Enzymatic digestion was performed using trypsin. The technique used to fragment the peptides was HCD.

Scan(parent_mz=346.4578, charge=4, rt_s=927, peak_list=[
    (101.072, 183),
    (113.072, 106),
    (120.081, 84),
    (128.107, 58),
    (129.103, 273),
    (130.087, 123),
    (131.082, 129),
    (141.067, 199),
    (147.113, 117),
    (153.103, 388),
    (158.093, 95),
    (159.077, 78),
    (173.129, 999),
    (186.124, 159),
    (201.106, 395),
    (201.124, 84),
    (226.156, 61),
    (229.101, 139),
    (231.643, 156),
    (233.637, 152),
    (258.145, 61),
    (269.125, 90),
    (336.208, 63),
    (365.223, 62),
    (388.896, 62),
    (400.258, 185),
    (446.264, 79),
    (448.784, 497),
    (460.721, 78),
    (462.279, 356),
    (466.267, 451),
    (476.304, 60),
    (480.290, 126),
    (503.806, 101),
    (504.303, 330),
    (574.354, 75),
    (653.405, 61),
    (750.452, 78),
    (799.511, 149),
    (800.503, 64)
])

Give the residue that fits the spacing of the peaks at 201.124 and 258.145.
Gap 57.021: glycine (G), residue mass 57.021.

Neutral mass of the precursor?
That works out to 1381.802 Da: (m/z − 1.00728) × 4.

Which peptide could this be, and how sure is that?
SLGTQPPKKAVEK - 0.99

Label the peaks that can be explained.
147.11 y1
446.26 y4
574.35 y5
799.51 y7
400.26 y7++
448.78 y8++
201.12 b2
258.15 b3
129.10 y1-H2O
130.09 y1-NH3
503.81 y9-H2O++
504.30 y9-NH3++
173.13 a2
653.41 int PKKAVE
101.07 imm Q